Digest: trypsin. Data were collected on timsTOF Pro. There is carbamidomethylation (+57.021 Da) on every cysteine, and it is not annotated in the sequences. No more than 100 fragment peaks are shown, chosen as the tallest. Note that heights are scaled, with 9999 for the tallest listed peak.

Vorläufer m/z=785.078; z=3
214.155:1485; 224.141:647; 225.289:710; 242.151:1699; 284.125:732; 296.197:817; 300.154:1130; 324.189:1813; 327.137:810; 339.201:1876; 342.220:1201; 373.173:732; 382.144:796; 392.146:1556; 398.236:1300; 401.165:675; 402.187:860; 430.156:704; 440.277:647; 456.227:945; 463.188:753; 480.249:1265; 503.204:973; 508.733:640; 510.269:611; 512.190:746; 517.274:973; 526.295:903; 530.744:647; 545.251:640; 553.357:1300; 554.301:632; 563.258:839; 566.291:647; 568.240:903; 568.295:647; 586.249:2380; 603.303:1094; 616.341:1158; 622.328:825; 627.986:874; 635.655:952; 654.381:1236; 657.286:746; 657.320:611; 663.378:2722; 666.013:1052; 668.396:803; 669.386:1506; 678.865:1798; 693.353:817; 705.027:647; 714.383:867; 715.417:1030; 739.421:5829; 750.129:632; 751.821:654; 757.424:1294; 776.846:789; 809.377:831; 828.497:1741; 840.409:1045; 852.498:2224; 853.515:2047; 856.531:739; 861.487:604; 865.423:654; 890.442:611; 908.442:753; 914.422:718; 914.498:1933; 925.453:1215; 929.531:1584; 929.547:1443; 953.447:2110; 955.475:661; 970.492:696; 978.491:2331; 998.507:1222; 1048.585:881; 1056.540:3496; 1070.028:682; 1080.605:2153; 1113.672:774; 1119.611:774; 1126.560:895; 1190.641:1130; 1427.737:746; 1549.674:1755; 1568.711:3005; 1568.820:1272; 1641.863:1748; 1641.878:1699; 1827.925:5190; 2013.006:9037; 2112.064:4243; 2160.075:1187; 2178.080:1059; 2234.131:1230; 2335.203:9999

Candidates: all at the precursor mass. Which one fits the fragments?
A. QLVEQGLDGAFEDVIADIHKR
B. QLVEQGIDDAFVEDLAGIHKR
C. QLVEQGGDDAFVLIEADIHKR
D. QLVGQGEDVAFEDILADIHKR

Option D, QLVGQGEDVAFEDILADIHKR. Count the b and y ions that match: 9 for A, 6 for B, 9 for C and 18 for D.

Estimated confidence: high
Assigned peaks: a_2 at 214.155; b_2-H2O at 224.141; b_2 at 242.151; LAD internal at 300.154; b_3-NH3 at 324.189; FED internal at 392.146; b_4 at 398.236; GEDV internal at 401.165; QGED internal at 430.156; y_3 at 440.277; b_5 at 526.295; y_4 at 553.357; b_6-NH3 at 566.291; y_5 at 668.396; y_11++ at 678.865; y_12++ at 714.383; y_6 at 739.421; b_8-H2O at 809.377; y_7 at 852.498; b_9-H2O at 908.442; y_17++ at 978.491; y_18-NH3++ at 998.507; y_19++ at 1056.540; y_9 at 1080.605; b_11-H2O at 1126.560; y_12 at 1427.737; y_14 at 1641.863; y_16 at 1827.925; y_18 at 2013.006; y_19 at 2112.064